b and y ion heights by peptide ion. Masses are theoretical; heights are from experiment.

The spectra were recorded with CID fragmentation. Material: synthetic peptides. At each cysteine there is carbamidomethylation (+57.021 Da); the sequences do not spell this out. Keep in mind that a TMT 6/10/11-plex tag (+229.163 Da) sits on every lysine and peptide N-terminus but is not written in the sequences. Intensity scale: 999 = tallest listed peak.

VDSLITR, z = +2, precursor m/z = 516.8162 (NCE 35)
    175.119 | 160 = y1
    276.167 | 30 = y2
    329.239 | 120 = b1
    389.251 | 20 = y3
    444.266 | 919 = b2
    502.335 | 80 = y4
    531.298 | 100 = b3
    589.367 | 999 = y5
    644.382 | 440 = b4
    704.394 | 220 = y6
    757.466 | 490 = b5
    858.513 | 200 = b6

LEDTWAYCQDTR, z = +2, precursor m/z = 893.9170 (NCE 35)
    276.167 | 340 = y2
    343.254 | 100 = b1
    391.194 | 10 = y3
    472.297 | 200 = b2
    519.252 | 10 = y4
    587.324 | 999 = b3
    679.283 | 80 = y5
    688.371 | 140 = b4
    842.346 | 160 = y6
    874.451 | 180 = b5
    913.383 | 150 = y7
    945.488 | 340 = b6
    1099.463 | 160 = y8
    1108.551 | 200 = b7
    1200.510 | 899 = y9
    1268.582 | 80 = b8
    1315.537 | 170 = y10
    1396.641 | 60 = b9
    1444.580 | 160 = y11
    1511.667 | 779 = b10
    1612.715 | 50 = b11

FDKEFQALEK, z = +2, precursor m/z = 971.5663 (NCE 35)
    376.276 | 170 = y1
    377.239 | 40 = b1
    492.266 | 180 = b2
    505.318 | 100 = y2
    618.402 | 90 = y3
    627.350 | 40 = b6^2+
    662.869 | 50 = b7^2+
    689.440 | 130 = y4
    719.411 | 30 = b8^2+
    725.937 | 999 = y8^2+
    783.932 | 120 = b9^2+
    817.498 | 60 = y5
    849.523 | 70 = b3
    964.567 | 100 = y6
    978.566 | 70 = b4

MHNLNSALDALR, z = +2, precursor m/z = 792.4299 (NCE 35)
    288.203 | 24 = y2
    359.240 | 714 = y3
    361.211 | 309 = b1
    430.235 | 59 = y8^2+
    463.739 | 36 = b6^2+
    474.267 | 131 = y4
    498.270 | 238 = b2
    499.258 | 119 = b7^2+
    543.799 | 24 = y10^2+
    555.800 | 59 = b8^2+
    612.313 | 452 = b3
    613.313 | 606 = b9^2+
    648.832 | 904 = b10^2+
    658.388 | 107 = y6
    705.374 | 71 = b11^2+
    725.397 | 262 = b4
    745.420 | 262 = y7
    839.440 | 178 = b5
    859.463 | 238 = y8
    926.472 | 59 = b6
    972.547 | 523 = y9
    997.509 | 119 = b7
    1086.590 | 309 = y10
    1110.593 | 202 = b8
    1223.649 | 511 = y11
    1225.620 | 999 = b9
    1296.657 | 83 = b10
    1409.741 | 178 = b11

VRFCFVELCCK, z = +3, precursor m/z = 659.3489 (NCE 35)
    243.174 | 30 = b2^2+
    268.657 | 10 = y2^2+
    316.708 | 20 = b3^2+
    348.672 | 90 = y3^2+
    376.276 | 200 = y1
    396.723 | 30 = b4^2+
    405.214 | 30 = y4^2+
    470.257 | 80 = b5^2+
    485.340 | 10 = b2
    519.270 | 180 = y6^2+
    536.306 | 490 = y2
    584.313 | 999 = b7^2+
    592.804 | 20 = y7^2+
    632.408 | 50 = b3
    640.855 | 649 = b8^2+
    696.337 | 460 = y3
    720.870 | 220 = b9^2+
    746.353 | 10 = y9^2+
    800.885 | 40 = b10^2+
    809.421 | 320 = y4
    824.404 | 30 = y10^2+
    938.464 | 150 = y5
    939.507 | 100 = b5
    1037.532 | 40 = y6
    1038.576 | 70 = b6
    1167.618 | 90 = b7
    1184.600 | 10 = y7
    1280.702 | 40 = b8
    1440.733 | 20 = b9